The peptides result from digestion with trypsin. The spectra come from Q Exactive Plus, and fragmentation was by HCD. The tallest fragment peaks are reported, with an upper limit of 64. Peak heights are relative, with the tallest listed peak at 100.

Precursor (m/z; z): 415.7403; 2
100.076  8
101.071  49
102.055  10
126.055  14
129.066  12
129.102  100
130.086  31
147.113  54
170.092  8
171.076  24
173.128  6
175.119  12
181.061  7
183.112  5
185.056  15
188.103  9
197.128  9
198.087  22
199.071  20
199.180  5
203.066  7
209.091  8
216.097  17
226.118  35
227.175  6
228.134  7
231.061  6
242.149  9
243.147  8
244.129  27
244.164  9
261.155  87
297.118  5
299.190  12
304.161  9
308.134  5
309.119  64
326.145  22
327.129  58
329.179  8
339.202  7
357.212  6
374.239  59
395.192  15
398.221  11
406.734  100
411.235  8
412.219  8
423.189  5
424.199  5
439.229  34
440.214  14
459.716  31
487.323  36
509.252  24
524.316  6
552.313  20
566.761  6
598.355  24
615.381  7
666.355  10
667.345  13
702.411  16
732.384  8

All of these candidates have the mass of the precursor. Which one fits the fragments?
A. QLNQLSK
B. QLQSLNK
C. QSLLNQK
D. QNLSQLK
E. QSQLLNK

Answer: E
b and y ions matched in the spectrum: 3 for A, 5 for B, 5 for C, 2 for D and 8 for E.

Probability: 0.99
Interpreted peaks: a(1) at 101.071, y(1)-H2O at 129.102, y(1)-NH3 at 130.086, y(1) at 147.113, a(2) at 188.103, b(2)-H2O at 198.087, b(2)-NH3 at 199.071, internal LL-CO at 199.180, b(2) at 216.097, internal LL at 227.175, internal LN at 228.134, internal QL at 242.149, y(2)-H2O at 243.147, y(2)-NH3 at 244.129, y(4)(2+) at 244.164, y(2) at 261.155, b(3)-H2O at 326.145, b(3)-NH3 at 327.129, internal SQL at 329.179, y(3)-NH3 at 357.212, y(3) at 374.239, p-H2O(2+) at 406.734, b(4)-H2O at 439.229, b(4)-NH3 at 440.214, y(4) at 487.323, b(5)-H2O at 552.313, y(5)-NH3 at 598.355, y(5) at 615.381, b(6)-H2O at 666.355, b(6)-NH3 at 667.345, y(6) at 702.411